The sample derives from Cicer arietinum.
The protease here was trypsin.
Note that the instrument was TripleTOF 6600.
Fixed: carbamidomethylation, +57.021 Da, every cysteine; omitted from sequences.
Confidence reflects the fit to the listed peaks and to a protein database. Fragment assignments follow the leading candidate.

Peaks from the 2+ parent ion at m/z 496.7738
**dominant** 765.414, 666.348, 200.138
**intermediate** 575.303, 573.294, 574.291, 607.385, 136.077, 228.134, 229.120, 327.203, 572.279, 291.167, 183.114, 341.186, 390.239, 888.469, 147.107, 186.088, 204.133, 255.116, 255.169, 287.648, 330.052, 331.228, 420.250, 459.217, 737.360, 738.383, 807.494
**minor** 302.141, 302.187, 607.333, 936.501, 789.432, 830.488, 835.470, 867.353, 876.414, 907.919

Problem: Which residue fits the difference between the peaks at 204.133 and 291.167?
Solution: The difference is 87.034, which corresponds to serine (S), residue mass 87.032.

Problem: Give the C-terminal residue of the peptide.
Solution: Lysine, symbol K.

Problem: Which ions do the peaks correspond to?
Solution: y2 +GK = 204.133; y3 +S = 291.167; y4 +V = 390.239; y6 +EF = 666.348; y7 +V = 765.414; b2 +NL = 228.134; b3 +V = 327.203; a2 = 200.138; int(VE) = 229.120

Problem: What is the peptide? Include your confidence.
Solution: {"NLVEFVSGK": "99%"}

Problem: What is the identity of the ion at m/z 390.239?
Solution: The ion observed at m/z 390.239 is y4. It represents the last 4 residues (VSGK), charge 1+.

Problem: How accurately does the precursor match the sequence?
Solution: theoretical_mz=496.7742; error=-0.8 ppm.